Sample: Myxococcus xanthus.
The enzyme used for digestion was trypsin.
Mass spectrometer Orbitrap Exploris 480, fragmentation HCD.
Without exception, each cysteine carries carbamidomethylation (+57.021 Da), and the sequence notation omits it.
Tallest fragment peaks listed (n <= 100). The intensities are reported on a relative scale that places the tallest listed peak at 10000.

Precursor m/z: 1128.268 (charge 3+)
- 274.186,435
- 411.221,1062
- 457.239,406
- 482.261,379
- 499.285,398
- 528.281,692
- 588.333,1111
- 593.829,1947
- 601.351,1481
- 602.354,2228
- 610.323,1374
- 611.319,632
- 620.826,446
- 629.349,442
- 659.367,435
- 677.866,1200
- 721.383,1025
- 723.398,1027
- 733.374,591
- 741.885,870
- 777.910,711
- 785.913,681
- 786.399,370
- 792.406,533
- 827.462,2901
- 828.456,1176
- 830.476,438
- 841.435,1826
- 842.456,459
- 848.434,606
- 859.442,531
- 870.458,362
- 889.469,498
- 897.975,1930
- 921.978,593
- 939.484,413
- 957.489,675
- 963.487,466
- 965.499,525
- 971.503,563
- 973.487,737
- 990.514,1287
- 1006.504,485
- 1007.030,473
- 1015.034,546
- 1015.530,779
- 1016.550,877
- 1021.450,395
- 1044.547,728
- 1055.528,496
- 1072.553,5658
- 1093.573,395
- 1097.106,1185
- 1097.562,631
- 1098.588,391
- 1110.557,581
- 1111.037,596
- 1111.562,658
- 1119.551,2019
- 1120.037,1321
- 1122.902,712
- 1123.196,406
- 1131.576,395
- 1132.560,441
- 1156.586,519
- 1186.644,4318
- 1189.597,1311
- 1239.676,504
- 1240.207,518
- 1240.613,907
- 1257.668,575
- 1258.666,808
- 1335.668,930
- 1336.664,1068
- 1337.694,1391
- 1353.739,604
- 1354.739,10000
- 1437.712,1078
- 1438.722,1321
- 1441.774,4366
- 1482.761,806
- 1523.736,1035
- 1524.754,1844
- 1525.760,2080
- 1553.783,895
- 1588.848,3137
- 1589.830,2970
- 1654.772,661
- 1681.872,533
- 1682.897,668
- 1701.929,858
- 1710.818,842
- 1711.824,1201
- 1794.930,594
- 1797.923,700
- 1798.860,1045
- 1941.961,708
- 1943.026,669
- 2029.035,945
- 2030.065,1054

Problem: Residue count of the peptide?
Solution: 30 amino acid residues.

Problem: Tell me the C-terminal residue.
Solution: It is arginine (R).

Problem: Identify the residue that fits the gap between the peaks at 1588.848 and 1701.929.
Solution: Peak-to-peak difference 113.081; matches leucine or isoleucine (L/I), residue mass 113.084.

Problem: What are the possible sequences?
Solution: LREFNQANVPALEAQLFSPAPVYPELEIAR
Confidence: 0.99

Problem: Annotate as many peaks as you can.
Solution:
827.462	y7
990.514	y8
1186.644	y10
593.829	y10²⁺
1257.668	y11
629.349	y11²⁺
1354.739	y12
677.866	y12²⁺
1441.774	y13
721.383	y13²⁺
1588.848	y14
1701.929	y15
2030.065	y18
1015.530	y18²⁺
859.442	b7
973.487	b8
1072.553	b9
620.826	b11²⁺
1353.739	b12
1482.761	b13
741.885	b13²⁺
1553.783	b14
1681.872	b15
841.435	b15²⁺
1794.930	b16
897.975	b16²⁺
971.503	b17²⁺
2029.035	b18
1015.034	b18²⁺
1239.676	y11-H2O
1337.694	y12-NH3
785.913	y14-H2O²⁺
786.399	y14-NH3²⁺
842.456	y15-H2O²⁺
1007.030	y18-NH3²⁺
1098.588	y20-H2O²⁺
1055.528	b9-NH3
733.374	b13-NH3²⁺
889.469	b16-NH3²⁺
1006.504	b18-NH3²⁺
411.221	internal PALE
482.261	internal PALEA
528.281	internal PAPVY
610.323	internal PALEAQ
1258.666	y11+i

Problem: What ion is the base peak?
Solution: The ion at m/z 1354.739 is y12, corresponding to the last 12 residues (PAPVYPELEIAR), charge 1+.

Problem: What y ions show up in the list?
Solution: y7, y8, y10, y11, y12, y13, y14, y15 and y18.

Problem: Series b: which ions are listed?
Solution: b7, b8, b9, b11, b12, b13, b14, b15, b16, b17 and b18.

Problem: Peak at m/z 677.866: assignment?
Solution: The ion at m/z 677.866 is y12²⁺, corresponding to the last 12 residues (PAPVYPELEIAR), charge 2+.